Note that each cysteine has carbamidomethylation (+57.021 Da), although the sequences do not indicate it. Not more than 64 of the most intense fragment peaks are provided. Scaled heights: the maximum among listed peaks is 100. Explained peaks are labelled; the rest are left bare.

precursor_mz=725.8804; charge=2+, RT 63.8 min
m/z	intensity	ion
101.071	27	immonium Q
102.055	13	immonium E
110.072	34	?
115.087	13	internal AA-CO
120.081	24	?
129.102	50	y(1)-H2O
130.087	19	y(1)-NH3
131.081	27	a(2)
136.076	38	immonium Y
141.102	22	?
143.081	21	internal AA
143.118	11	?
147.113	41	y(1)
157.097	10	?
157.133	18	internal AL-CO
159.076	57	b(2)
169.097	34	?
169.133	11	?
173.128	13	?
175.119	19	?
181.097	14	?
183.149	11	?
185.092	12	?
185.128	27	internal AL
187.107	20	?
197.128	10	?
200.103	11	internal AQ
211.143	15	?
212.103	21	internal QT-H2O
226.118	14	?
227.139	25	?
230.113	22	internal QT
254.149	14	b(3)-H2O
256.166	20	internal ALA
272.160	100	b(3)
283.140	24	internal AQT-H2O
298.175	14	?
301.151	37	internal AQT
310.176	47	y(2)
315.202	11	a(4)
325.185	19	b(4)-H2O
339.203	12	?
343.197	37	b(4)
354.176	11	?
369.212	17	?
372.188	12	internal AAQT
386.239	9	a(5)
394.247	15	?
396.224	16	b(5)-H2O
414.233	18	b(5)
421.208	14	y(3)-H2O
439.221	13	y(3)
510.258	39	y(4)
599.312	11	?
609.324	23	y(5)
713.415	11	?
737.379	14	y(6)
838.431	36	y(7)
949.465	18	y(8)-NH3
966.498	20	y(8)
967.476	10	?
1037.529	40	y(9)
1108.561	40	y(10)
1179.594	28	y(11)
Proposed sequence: SALAAAQTQVAEYK
Match confidence: 0.99
Calculated monoisotopic mass: 1449.7464 Da; Matched intensity: 72%; Cleavages seen: 12 of 13; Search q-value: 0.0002; Stretches of unproven order: S1-A2

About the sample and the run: The study's record names Homo sapiens and Mus musculus. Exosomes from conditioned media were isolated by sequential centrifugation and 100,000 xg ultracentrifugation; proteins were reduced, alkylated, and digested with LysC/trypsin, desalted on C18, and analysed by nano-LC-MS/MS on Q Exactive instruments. Sample details: strain: Pan02 (pancreatic cancer cell line); material: exosomes from cell culture supernatant; extract: sequential ultracentrifugation, tryptic digest. Proteins were subjected to digestion with trypsin. Fragmentation type: HCD.